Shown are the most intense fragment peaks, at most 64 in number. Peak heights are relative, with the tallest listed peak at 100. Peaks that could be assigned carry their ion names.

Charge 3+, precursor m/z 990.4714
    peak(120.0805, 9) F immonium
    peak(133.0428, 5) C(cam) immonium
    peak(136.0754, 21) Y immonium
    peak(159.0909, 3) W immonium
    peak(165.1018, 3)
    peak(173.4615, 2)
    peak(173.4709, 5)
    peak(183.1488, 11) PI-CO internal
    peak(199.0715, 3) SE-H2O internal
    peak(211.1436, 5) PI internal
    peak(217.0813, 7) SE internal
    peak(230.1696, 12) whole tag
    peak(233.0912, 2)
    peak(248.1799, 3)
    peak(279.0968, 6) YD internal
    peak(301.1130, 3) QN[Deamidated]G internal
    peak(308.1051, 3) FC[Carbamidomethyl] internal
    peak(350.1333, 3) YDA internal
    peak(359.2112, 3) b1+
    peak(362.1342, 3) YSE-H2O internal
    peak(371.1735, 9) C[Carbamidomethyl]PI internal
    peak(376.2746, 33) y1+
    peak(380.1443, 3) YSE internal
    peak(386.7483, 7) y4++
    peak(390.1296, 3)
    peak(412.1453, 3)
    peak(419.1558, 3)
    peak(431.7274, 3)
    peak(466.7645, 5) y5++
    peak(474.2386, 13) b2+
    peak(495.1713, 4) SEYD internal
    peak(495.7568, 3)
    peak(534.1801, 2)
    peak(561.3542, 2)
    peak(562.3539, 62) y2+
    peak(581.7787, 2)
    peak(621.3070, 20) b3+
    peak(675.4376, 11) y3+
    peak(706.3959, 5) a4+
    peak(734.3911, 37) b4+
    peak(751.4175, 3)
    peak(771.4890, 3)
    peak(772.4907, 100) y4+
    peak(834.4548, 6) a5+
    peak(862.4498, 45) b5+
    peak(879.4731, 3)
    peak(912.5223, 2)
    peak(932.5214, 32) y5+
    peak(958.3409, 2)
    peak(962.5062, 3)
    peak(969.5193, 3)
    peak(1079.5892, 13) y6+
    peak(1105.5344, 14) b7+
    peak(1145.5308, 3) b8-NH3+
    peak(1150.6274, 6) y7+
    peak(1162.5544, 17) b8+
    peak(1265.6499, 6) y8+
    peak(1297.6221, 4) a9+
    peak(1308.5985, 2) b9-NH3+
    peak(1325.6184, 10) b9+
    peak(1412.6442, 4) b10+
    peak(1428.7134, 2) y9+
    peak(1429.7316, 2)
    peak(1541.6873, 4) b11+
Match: [TMT6plex]-EDFLQQN[Deamidated]GYSEYDAFC[Carbamidomethyl]PIWK[TMT6plex]
Confidence: 98%
Not ruled out: none
Theoretical neutral mass: 2968.3995 Da
Precursor error: -2.4 ppm
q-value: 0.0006
Taxon: Chaetomium thermophilum

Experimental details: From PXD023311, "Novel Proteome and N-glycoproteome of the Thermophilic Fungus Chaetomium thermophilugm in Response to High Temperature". Sampled organism(s): Thermochaetoides thermophila. The sample: strain: CGMCC 3.17990; material: mycelium; medium: CCM medium; time: 3 days growth; temperature: 30, 50 and 55 °C mixed in one TMT set; fraction: 13. Digestion was done with trypsin. The peptide ions were fragmented by HCD; the mass spectrometer was Q Exactive Plus.